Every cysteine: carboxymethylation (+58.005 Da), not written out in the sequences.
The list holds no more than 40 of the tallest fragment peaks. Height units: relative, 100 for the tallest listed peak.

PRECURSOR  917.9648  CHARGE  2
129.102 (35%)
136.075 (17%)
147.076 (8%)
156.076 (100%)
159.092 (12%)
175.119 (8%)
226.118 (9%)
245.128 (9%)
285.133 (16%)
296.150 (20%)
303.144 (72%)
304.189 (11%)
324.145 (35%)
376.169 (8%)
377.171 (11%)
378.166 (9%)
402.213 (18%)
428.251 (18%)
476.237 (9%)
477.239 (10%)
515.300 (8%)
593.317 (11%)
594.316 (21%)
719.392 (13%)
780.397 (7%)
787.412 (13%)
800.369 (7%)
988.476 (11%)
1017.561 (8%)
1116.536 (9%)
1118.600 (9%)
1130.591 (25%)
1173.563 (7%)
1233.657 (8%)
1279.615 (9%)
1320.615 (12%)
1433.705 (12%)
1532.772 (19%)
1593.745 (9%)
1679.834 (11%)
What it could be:
1. KLADQCTGLQGFLVFH (very high)
Modified residues: only the fixed ones; Chemical formula: C83H127N21O24S; Precursor error: +3.6 ppm; Explained intensity: 55%; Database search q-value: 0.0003; Precursor neutral mass: 1833.915 Da; Order not shown by the fragments: K1-L2, A3-D4, G8-L9
Peaks accounted for:
* 156.076 = y1+
* 303.144 = y2+
* 402.213 = y3+
* 515.300 = y4+
* 719.392 = y6+
* 1017.561 = y9+
* 1118.600 = y10+
* 1279.615 = y11+
* 1593.745 = y14+
* 428.251 = b4+
* 988.476 = b9+
* 1116.536 = b10+
* 1173.563 = b11+
* 1320.615 = b12+
* 1433.705 = b13+
* 1532.772 = b14+
* 1679.834 = b15+
* 285.133 = y2-H2O+
* 800.369 = b7-H2O+

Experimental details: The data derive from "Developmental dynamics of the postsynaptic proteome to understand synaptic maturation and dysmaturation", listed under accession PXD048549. The study's record names Callithrix jacchus and Mus musculus. Experimental condition: health: normal; time: adult; extract: postsynaptic density fraction. Proteins were subjected to digestion with trypsin. MS instrument: Q Exactive HF-X | fragmentation: HCD.